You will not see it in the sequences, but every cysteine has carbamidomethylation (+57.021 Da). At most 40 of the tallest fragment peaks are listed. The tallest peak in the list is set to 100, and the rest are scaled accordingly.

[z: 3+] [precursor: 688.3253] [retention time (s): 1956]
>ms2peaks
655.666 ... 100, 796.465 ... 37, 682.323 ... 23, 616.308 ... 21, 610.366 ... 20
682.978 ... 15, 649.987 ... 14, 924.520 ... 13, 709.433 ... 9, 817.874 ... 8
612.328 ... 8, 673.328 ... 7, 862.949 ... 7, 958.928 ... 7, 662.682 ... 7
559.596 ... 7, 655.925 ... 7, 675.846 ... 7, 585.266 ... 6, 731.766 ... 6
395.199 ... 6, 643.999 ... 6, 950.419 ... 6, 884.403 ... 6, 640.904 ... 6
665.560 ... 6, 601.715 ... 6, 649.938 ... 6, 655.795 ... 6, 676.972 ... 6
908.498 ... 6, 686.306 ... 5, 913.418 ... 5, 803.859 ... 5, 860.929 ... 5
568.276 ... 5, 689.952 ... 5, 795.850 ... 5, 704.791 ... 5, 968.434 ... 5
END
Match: KDSVWGS[+79.9663]GGGQQSVNHLVK
Conf.: 98%
Mods: phosphorylation on S7
Formula: C85H136N27O31P
Bonds covered: 8 of 18
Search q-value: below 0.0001
Measured neutral mass: 2061.954 Da
Residues whose order the peaks leave open: K1-W5, G8-Q11, N15-V18
Marked peaks:
ion	m/z
precursor-H3PO4+++	655.666
y7+	796.465
precursor-H2O+++	682.323
b5+	616.308
y5+	610.366
y8+	924.520
y6+	709.433
y12++	612.328
b6+	673.328
b18++	958.928
b12-H3PO4++	585.266
b18-NH3++	950.419
b10-H3PO4+	913.418

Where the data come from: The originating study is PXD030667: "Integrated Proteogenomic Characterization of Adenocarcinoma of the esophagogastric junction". Organism of origin: Homo sapiens. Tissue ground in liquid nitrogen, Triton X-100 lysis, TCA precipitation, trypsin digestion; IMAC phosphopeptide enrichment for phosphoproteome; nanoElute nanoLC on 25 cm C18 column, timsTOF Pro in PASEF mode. Protease used: trypsin.